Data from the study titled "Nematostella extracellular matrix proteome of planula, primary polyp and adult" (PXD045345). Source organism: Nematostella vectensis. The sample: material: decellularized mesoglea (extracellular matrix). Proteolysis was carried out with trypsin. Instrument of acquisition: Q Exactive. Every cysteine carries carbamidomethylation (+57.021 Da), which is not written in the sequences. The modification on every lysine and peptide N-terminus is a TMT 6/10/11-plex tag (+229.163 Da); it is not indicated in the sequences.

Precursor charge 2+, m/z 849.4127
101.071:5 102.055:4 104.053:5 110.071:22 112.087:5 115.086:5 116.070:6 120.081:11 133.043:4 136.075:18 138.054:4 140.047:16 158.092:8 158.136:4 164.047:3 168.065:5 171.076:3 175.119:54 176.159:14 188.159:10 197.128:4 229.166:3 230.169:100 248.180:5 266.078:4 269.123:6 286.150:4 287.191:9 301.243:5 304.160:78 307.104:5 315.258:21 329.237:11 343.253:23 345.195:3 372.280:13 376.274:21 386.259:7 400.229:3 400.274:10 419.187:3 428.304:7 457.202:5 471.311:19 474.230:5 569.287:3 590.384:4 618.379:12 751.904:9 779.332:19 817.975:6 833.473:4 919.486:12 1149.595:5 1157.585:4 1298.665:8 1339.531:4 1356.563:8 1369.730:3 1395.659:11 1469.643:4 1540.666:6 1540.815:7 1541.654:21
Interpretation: IQFWDTAGMDER [very high]
Calculated mass: 1696.8082 Da; Share of listed intensity explained: 53%; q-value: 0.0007; Source protein: Uncharacterized protein (NEMVEDRAFT_v1g189731, A7SGV9); Species: Nematostella vectensis; Measured neutral mass: 1696.811 Da; Residues whose order the peaks leave open: W4-D5, T6-M9
Peak annotations:
101.071 5 immonium Q
102.055 4 immonium E
104.053 5 immonium M
110.071 22 unknown
112.087 5 immonium R-NH3
115.086 5 unknown
116.070 6 unknown
120.081 11 immonium F
133.043 4 unknown
136.075 18 unknown
138.054 4 unknown
140.047 16 unknown
158.092 8 y1-NH3
158.136 4 unknown
164.047 3 unknown
168.065 5 unknown
171.076 3 unknown
175.119 54 y1
176.159 14 unknown
188.159 10 unknown
197.128 4 unknown
229.166 3 unknown
230.169 100 tag ion
248.180 5 unknown
266.078 4 unknown
269.123 6 unknown
286.150 4 y2-H2O
287.191 9 unknown
301.243 5 unknown
304.160 78 y2
307.104 5 unknown
315.258 21 a1
329.237 11 unknown
343.253 23 b1
345.195 3 unknown
372.280 13 unknown
376.274 21 unknown
386.259 7 unknown
400.229 3 unknown
400.274 10 unknown
419.187 3 y3
428.304 7 unknown
457.202 5 unknown
471.311 19 b2
474.230 5 unknown
569.287 3 unknown
590.384 4 a3
618.379 12 b3
751.904 9 unknown
779.332 19 y7
817.975 6 unknown
833.473 4 unknown
919.486 12 b5
1149.595 5 unknown
1157.585 4 unknown
1298.665 8 unknown
1339.531 4 unknown
1356.563 8 unknown
1369.730 3 unknown
1395.659 11 unknown
1469.643 4 unknown
1540.666 6 unknown
1540.815 7 unknown
1541.654 21 unknown